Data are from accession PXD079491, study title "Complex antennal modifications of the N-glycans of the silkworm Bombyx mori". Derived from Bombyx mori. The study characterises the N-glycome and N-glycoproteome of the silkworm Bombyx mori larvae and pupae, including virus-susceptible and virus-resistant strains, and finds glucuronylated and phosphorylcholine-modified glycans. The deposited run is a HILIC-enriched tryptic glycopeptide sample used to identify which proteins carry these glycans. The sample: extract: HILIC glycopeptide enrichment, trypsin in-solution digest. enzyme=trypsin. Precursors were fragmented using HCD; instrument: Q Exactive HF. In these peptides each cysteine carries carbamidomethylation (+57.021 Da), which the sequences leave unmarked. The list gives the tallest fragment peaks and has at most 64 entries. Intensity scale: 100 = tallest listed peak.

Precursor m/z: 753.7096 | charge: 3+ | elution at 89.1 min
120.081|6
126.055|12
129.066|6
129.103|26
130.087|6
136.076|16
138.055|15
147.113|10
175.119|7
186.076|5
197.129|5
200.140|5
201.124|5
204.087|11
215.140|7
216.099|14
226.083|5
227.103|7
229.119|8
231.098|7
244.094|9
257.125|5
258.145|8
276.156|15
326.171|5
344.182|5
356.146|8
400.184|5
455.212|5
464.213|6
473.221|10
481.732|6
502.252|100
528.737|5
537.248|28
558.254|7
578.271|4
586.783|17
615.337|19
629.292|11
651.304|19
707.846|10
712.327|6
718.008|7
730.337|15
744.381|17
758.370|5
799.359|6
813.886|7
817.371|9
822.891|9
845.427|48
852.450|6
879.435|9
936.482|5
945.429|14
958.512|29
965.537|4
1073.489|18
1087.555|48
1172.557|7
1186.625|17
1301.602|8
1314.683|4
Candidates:
  NEKGEATSQQVEITEIPEEK	99%
Elemental formula: C94H155N25O39; Intensity explained: 85%; Observed mass: 2258.107 Da
Ion assignments: 147.11 (y_1), 276.16 (y_2), 502.25 (y_4), 615.34 (y_5), 744.38 (y_6), 845.43 (y_7), 958.51 (y_8), 1087.56 (y_9), 1186.63 (y_10), 1314.68 (y_11), 244.09 (b_2), 558.25 (b_5), 629.29 (b_6), 730.34 (b_7), 817.37 (b_8), 945.43 (b_9), 473.22 (b_9(2+)), 1073.49 (b_10), 537.25 (b_10(2+)), 1172.56 (b_11), 586.78 (b_11(2+)), 1301.60 (b_12), 651.30 (b_12(2+)), 707.85 (b_13(2+)), 758.37 (b_14(2+)), 822.89 (b_15(2+)), 879.44 (b_16(2+)), 129.10 (y_1-18), 130.09 (y_1-17), 258.15 (y_2-18), 226.08 (b_2-18), 712.33 (b_7-18), 799.36 (b_8-18), 400.18 (b_8-18(2+)), 464.21 (b_9-18(2+)), 528.74 (b_10-17(2+)), 578.27 (b_11-17(2+)), 813.89 (b_15-18(2+)), 216.10 (a_2), 197.13 (int. IT-18), 201.12 (int. VE-28), 215.14 (int. IT), 227.10 (int. PE), 229.12 (int. VE), 231.10 (int. TE), 257.13 (int. QQ), 326.17 (int. EIT-18), 344.18 (int. EIT), 356.15 (int. PEE)